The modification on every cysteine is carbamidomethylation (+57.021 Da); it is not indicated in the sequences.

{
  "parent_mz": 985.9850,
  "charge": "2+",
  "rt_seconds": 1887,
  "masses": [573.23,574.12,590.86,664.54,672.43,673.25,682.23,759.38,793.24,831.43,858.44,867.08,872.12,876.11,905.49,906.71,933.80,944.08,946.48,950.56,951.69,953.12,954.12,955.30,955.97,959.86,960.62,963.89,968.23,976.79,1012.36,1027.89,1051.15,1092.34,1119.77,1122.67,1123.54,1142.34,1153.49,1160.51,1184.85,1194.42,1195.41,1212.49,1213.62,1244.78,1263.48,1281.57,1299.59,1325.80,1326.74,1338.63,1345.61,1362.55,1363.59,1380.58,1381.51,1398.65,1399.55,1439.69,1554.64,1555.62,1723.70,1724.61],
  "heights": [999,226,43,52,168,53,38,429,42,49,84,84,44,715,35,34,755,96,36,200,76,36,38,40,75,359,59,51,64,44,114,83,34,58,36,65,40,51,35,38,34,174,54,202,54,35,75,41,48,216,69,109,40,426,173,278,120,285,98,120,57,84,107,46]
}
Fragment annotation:
573.23: y5
672.43: y6
759.38: y7
858.44: y8
1122.67: y10
1338.63: y12
1439.69: y13
1554.64: y14
876.11: y16^2+
1012.36: b9
1212.49: b11
1299.59: b12
1398.65: b13
1723.70: b16
867.08: y16-H2O^2+
831.43: b8-H2O
1194.42: b11-H2O
1281.57: b12-H2O
1380.58: b13-H2O
574.12: y5 iso1
673.25: y6 iso1
1123.54: y10 iso1
1195.41: b11-H2O iso1
1213.62: b11 iso1
1381.51: b13-H2O iso1
1399.55: b13 iso1
1724.61: b16 iso1
Likeliest peptide: GYPVDTSEYTVSVPLDTK
Estimated probability: 99%
Mods: none
Calculated monoisotopic mass: 1969.9521 Da
Intensity explained: 57%
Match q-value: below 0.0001
Order taken from the database: G1-Y2, P3-V4, S7-E8, P14-D16, T17-K18

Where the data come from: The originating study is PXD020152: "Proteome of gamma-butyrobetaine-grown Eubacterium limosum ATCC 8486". The sample was prepared from Eubacterium limosum. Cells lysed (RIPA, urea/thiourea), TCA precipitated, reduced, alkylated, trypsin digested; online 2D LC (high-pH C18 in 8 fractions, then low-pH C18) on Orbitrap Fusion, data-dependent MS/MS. The sample: strain: ATCC 8486; genome: CP019962.1; material: cells; treatment: gamma-butyrobetaine as growth substrate; dose: 50 mM; medium: defined anaerobic low salt medium. Enzyme: trypsin. For these measurements the instrument was Orbitrap Fusion. Fragments were measured at unit resolution, so match them within 0.5 m/z.